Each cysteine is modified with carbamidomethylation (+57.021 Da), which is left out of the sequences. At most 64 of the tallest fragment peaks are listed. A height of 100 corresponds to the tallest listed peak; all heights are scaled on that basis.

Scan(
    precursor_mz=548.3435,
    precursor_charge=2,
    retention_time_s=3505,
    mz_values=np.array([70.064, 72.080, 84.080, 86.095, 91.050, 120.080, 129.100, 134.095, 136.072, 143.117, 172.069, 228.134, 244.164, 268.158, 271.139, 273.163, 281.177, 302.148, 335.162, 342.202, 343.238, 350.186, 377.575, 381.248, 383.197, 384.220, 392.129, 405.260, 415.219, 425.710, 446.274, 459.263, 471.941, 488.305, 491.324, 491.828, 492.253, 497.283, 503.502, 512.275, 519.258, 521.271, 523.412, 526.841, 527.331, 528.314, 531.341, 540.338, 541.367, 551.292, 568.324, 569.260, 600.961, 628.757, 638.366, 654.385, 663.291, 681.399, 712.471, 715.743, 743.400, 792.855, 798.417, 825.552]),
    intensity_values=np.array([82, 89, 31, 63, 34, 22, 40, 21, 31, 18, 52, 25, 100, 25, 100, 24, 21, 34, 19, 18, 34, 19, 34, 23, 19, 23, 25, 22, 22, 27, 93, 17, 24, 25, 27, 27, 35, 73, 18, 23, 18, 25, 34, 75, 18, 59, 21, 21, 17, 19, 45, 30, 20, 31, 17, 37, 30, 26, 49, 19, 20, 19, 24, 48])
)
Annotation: b3 at 271.139, y2 at 244.164, imm(V) at 72.080, imm(P) at 70.064, imm(L/I) at 86.095, b2 at 172.069, y6 at 712.471, y7 at 825.552, y1-H2O at 129.100, b6 at 654.385, y3 at 343.238, imm(K-NH3) at 84.080, y9^2+i at 491.828, y9^2 at 491.324, b4 at 384.220, y5 at 541.367
Leading candidate: NGVLK(carb)VVVPK
Chance of being right: 90%
PTMs: carbamylation on K5
Chemical formula: C50H90N14O13
Mass error: -8.0 ppm
Explained intensity: 38%
Bond coverage: 8 of 9
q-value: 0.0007
Protein: SHSP domain-containing protein (L484_001270, W9T1J8)
Neutral mass: 1094.672 Da
Residues whose order the peaks leave open: P9-K10

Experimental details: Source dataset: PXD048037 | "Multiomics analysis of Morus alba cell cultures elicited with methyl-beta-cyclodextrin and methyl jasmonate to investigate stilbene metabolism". Species of origin: Morus alba. Digested with trypsin. The measurements used 6550 iFunnel Q-TOF LC/MS as the mass spectrometer and CID for fragmentation.